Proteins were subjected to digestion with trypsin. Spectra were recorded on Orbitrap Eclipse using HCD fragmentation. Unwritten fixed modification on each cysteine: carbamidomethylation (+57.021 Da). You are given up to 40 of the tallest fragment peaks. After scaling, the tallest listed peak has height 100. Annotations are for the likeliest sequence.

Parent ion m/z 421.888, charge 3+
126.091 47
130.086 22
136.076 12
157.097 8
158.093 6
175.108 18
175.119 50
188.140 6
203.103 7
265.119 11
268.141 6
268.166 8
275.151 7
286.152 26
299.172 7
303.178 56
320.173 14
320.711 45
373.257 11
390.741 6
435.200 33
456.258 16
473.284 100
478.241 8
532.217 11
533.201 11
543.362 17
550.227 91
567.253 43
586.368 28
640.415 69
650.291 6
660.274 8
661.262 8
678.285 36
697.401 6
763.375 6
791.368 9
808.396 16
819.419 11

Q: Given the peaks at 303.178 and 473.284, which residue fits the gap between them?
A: Observed difference: 170.106. Matching residue: lysine (K) with acetylation. Residue mass: 170.106.

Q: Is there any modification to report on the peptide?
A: Yes, this peptide has acetylation on K7.

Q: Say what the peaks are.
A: 126.091 is immonium K(ac)-NH3 | 136.076 is immonium Y | 158.093 is y1-NH3+ | 175.119 is y1+ | 286.152 is y2-NH3+ | 299.172 is K(+42.01)Q internal | 303.178 is y2+ | 320.173 is b2+ | 435.200 is b3+ | 456.258 is y3-NH3+ | 473.284 is y3+ | 532.217 is b4-H2O+ | 533.201 is b4-NH3+ | 550.227 is b4+ | 586.368 is y4+ | 650.291 is a5+ | 660.274 is b5-H2O+ | 661.262 is b5-NH3+ | 678.285 is b5+ | 697.401 is y5-NH3+ | 763.375 is a6+ | 791.368 is b6+

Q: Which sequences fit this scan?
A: RYDDQLK(+42.01)QR - 99%

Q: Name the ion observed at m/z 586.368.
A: At m/z 586.368 the ion is y4+, which denotes the last 4 residues (LKQR), charge 1+.

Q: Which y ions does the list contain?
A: y1, y2, y3 and y4.